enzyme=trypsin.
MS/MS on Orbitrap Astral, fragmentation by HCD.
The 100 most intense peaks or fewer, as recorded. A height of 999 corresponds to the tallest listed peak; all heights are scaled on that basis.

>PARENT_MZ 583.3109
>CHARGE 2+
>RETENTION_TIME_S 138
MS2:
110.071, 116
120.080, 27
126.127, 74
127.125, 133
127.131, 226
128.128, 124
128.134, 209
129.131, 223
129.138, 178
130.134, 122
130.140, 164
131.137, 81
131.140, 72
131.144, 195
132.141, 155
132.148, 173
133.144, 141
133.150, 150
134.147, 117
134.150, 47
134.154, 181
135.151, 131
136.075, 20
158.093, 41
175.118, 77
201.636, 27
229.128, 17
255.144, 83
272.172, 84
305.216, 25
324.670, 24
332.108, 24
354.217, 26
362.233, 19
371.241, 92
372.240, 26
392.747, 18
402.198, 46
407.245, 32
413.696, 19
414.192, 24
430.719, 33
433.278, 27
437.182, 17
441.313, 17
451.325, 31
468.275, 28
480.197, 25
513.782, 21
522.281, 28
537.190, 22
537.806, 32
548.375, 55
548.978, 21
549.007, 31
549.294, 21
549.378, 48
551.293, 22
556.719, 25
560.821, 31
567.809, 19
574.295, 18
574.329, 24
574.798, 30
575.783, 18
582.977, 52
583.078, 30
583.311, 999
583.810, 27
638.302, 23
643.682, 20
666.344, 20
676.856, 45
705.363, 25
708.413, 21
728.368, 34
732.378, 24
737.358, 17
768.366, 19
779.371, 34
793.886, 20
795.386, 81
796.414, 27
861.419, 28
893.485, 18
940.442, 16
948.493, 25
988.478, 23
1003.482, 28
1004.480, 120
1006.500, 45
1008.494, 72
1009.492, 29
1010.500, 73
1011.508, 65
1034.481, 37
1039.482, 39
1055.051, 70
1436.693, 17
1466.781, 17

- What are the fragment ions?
  175.118	y1 +R
272.172	y2 +P
371.241	y3 +V
732.378	y6 +MTE
666.344	b3 +[+304.2071]-EMT
795.386	b4 +E
158.093	y1-NH3
255.144	y2-NH3
354.217	y3-NH3
574.798	precursor-NH3++
583.311	precursor++
305.216	cleaved tag
126.127	tag reporter
127.125	tag reporter
127.131	tag reporter
128.128	tag reporter
128.134	tag reporter
129.131	tag reporter
129.138	tag reporter
130.134	tag reporter
130.140	tag reporter
131.137	tag reporter
131.140	tag reporter
131.144	tag reporter
132.141	tag reporter
132.148	tag reporter
133.144	tag reporter
133.150	tag reporter
134.147	tag reporter
134.150	tag reporter
134.154	tag reporter
135.151	tag reporter
583.810	precursor++ isotope

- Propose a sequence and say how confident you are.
  #1 [+304.2071]-EMTEVPR | 98%

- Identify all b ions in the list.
  b3 and b4.